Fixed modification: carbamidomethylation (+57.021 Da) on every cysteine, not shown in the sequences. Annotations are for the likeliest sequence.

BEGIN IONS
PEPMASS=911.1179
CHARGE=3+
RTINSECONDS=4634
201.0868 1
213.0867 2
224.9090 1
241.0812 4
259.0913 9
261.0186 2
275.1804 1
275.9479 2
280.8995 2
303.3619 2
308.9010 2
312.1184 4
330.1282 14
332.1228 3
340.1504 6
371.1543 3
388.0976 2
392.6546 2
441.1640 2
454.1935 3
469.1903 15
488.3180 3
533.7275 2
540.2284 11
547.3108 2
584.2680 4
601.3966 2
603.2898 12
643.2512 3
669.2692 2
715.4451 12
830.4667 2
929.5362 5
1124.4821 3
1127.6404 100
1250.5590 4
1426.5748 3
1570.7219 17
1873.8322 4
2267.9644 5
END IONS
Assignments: y10 (1127.64), y6 (715.45), y8 (929.54), int PSGNLD (584.27), b3-H2O (332.12), y4 (488.32), int PTGD (371.15), y7 (830.47), y5 (601.40)
Proposed peptides:
* DSFPSGNLDSPTGDTIPTVDNISILR [tentative, 60%]
Precursor neutral mass: 2730.332 Da

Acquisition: In terms of species, the sample is from Schistosoma mansoni. Dissected worm fragments were sonicated, denatured with RapiGest, reduced, alkylated and trypsin-digested; 700 ng of peptides per run were separated over a 90 min gradient on a Q Exactive HF in positive mode with Top16 DDA. Sample conditions: material: esophageal fragment of adult worm; time: adult, 45 days after mouse infection. Protease for the digest: trypsin. The instrument was Q Exactive HF.